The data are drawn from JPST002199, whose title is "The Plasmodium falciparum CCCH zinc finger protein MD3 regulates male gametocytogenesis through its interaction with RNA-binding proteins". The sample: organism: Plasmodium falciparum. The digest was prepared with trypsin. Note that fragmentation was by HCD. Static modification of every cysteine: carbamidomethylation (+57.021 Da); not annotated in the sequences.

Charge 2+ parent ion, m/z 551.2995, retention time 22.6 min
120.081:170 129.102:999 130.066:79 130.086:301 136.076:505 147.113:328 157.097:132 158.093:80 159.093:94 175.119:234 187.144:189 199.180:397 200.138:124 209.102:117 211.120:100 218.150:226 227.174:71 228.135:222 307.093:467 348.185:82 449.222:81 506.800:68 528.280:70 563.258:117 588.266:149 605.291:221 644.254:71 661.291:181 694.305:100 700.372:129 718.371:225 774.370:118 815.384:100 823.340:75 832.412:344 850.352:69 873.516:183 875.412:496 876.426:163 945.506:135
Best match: GVINIQENSK - 0.99
Mods: none; Theoretical neutral mass: 1100.5826 Da; Measured neutral mass: 1100.584 Da; Stretches of unproven order: G1-V2, Q6-E7, N8-S9
Peak labels: y1+ 147.113; y3+ 348.185; y5+ 605.291; y6+ 718.371; y7+ 832.412; y8+ 945.506; b2+ 157.097; y1-NH3+ 130.086; y5-NH3+ 588.266; y6-H2O+ 700.372; y7-NH3+ 815.384; a2+ 129.102